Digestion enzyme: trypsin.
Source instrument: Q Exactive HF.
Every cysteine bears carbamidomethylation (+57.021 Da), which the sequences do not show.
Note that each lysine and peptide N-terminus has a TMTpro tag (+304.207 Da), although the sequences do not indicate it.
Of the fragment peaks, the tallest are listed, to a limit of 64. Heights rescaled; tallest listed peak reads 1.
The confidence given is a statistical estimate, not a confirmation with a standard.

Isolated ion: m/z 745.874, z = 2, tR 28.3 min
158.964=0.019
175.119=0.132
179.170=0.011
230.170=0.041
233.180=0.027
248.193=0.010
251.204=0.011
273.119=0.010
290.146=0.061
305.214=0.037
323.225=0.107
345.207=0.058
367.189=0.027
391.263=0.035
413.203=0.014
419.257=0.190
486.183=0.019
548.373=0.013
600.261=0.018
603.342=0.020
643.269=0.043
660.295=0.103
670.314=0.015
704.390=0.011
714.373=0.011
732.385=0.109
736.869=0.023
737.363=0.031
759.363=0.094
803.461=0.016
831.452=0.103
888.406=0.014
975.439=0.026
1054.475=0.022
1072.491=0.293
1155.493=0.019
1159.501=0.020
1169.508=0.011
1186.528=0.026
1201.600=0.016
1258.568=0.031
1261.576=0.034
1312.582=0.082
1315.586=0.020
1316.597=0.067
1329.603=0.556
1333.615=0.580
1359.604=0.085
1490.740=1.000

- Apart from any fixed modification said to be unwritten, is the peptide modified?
  No, none to report.

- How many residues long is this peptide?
  Peptide length = 11 residues.

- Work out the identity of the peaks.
  175.119  y1+ +R
290.146  y2+ +D
660.295  y6+
759.363  y7+ +V
888.406  y8+ +E
975.439  y9+ +S
1072.491  y10+ +P
419.257  b1+ +N
603.342  b3+ +PS
732.385  b4+ +E
831.452  b5+ +V
1201.600  b9+
273.119  y2-NH3+
643.269  y6-NH3+
1054.475  y10-H2O+
714.373  b4-H2O+
391.263  a1+
704.390  a4+
803.461  a5+
736.869  p-H2O++
737.363  p-NH3++
1490.740  p+
413.203  int(PSEV)
486.183  int(PSGED)
305.214  cleaved tag

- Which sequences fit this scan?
  NPSEVPSGEDR
Confidence: confident, 99%

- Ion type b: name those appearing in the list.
  b1, b3, b4, b5 and b9.

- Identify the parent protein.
  Reticulon-3 (Rtn3, Q6RJR6), residues 167 to 177.

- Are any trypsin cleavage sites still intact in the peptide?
  Zero missed sites.

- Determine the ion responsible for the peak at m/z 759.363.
  Assignment for m/z 759.363: y7+, i.e. the last 7 residues (VPSGEDR), charge 1+.